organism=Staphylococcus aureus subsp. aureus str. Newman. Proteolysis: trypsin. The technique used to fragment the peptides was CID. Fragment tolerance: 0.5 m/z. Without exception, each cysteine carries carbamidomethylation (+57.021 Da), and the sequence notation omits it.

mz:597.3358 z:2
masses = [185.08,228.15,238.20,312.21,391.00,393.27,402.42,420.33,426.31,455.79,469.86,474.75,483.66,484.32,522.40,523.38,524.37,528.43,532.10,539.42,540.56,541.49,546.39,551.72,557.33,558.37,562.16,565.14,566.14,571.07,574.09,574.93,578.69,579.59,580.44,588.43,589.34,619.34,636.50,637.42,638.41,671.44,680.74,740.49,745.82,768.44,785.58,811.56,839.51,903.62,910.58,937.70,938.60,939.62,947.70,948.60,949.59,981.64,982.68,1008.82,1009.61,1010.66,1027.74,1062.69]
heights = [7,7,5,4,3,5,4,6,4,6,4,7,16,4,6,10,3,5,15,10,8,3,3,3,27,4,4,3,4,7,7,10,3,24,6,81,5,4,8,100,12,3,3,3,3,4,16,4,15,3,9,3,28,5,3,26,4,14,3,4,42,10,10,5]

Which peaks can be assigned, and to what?
y1+ +R(+10) = 185.08, y4+ +AVA = 426.31, y6+ +PN = 637.42, y7++ +R(+10) = 402.42, b2+ +LN = 228.15, b4+ +YR(+10) = 557.33, b6+ +PN = 768.44, b7+ +A = 839.51, b8+ +V = 938.60, b9+ +A = 1009.61, y2-H2O+ = 238.20, y5-H2O+ = 522.40, y5-NH3+ = 523.38, y8-H2O+ = 948.60, b4-H2O+ = 539.42, b5-H2O+ = 636.50, a6+ = 740.49, a8+ = 910.58, a9+ = 981.64, p-H2O++ = 588.43, y5-NH3+ isotope = 524.37, b4+ isotope = 558.37, y6+ isotope = 638.41, b8+ isotope = 939.62, b9+ isotope = 1010.66

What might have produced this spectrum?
{"LNYR(+10)PNAVAR(+10)": "99%"}

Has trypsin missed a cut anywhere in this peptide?
No missed cleavages.

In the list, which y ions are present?
y1, y4, y6 and y7.

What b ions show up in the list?
b2, b4, b6, b7, b8 and b9.

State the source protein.
Catabolite control protein A (ccpA, P67655), residues 44 to 53.